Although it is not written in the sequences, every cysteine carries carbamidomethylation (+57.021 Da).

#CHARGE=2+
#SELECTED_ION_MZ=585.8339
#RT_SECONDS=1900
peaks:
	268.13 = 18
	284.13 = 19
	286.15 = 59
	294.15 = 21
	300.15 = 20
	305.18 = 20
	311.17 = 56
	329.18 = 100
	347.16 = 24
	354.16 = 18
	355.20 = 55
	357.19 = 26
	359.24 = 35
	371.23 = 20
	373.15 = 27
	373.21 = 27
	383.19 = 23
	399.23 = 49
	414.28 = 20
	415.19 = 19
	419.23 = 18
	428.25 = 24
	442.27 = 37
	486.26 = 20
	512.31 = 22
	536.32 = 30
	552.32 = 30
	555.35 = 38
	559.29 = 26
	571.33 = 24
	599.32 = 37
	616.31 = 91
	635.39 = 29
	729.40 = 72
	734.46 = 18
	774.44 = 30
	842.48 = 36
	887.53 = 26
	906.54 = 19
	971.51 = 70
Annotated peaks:
ion	m/z
b3-H2O	311.17
b3	329.18
y3-H2O	355.20
LGW internal	357.19
KEL internal	371.23
GWE internal	373.15
y3	373.21
a4	414.28
b4	442.27
y8²⁺	486.26
b5	555.35
y4	559.29
y5	616.31
y6	729.40
y7	842.48
y8	971.51
Best hit: AKELLGWEPK
Chance of being right: 99%
Modifications: none | Precursor mass error: +7.5 ppm | Bonds covered: 6 of 9 | From protein: UDP-glucuronate decarboxylase (LOC123424748, F2CRL2) | Position in protein: 396-405 | Stretches of unproven order: A1-K2, E8-K10

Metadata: The sample was prepared from Hordeum vulgare. Sample details: strain: Morex. The protease used was trypsin. Instrument of acquisition: maXis.